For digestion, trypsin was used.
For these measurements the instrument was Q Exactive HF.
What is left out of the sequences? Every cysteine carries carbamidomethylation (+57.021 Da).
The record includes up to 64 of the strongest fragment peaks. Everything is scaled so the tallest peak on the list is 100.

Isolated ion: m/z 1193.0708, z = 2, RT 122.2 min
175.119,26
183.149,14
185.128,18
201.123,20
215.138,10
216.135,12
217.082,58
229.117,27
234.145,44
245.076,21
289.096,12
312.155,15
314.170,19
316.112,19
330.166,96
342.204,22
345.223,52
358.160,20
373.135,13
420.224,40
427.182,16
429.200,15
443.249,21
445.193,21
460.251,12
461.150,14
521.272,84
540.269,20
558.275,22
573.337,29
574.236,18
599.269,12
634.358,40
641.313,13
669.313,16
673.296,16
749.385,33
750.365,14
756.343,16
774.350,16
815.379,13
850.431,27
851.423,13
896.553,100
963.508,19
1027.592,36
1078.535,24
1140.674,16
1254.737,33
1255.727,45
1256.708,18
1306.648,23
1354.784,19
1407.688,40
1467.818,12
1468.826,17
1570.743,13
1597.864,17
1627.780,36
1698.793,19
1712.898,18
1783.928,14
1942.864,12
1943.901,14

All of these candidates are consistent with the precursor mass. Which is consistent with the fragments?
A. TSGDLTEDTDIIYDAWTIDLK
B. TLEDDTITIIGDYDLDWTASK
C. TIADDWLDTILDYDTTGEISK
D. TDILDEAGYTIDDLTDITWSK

D - TDILDEAGYTIDDLTDITWSK.

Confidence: 99%
Annotation: 201.123 = internal DI-CO, 215.138 = internal TI, 216.135 = y2-H2O, 217.082 = b2, 229.117 = internal DI, 234.145 = y2, 245.076 = internal DE, 312.155 = b3-H2O, 316.112 = internal DEA, 330.166 = b3, 342.204 = internal DIL, 358.160 = internal LDE, 373.135 = internal DEAG, 420.224 = y3, 429.200 = internal LDEA, 443.249 = b4, 445.193 = internal TIDD, 521.272 = y4, 540.269 = b5-H2O, 558.275 = b5, 634.358 = y5, 669.313 = b6-H2O, 749.385 = y6, 815.379 = b8, 850.431 = y7, 963.508 = y8, 1078.535 = y9, 1306.648 = y11, 1407.688 = y12, 1570.743 = y13, 1627.780 = y14, 1698.793 = y15, 1942.864 = y17